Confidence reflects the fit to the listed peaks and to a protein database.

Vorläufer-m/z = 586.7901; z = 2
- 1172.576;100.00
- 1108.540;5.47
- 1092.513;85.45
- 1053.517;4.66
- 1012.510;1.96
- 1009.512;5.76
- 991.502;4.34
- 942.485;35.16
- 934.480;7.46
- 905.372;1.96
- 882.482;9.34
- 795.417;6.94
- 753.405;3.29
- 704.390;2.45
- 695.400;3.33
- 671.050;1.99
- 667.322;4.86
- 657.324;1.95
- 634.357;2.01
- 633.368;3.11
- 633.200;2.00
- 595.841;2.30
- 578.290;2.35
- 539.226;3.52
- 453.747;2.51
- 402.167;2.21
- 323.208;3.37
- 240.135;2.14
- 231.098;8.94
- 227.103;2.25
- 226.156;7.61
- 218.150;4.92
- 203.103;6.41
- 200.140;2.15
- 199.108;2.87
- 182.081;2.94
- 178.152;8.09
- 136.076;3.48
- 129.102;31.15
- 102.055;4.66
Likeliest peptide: TEFKKHYGY [very strong, 99%]
Modifications: none | Mass error: -0.5 ppm | Matched intensity: 51% | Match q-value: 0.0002 | Source protein: Annexin A3 (ANXA3, P12429) | Protein's organism: Homo sapiens | Precursor neutral mass: 1171.566 Da
Annotation:
* 1172.576 = p+
* 942.485 = y7+
* 231.098 = b2+
* 934.480 = b7+
* 795.417 = y6+
* 203.103 = a2+
* 667.322 = y5+
* 102.055 = Imm-E
* 1053.517 = y8-H2O+
* 991.502 = b8+
* 539.226 = y4+
* 136.076 = Imm-Y
* 753.405 = b6-H2O+
* 182.081 = y1+
* 402.167 = y3+
* 634.357 = b5+

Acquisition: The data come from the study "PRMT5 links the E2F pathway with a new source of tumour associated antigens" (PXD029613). The sample was taken from Homo sapiens. Sample conditions: strain: HCT116; material: colon cancer cells. Note that the peptides were measured with no protease digestion. These spectra were measured on Orbitrap Fusion Lumos.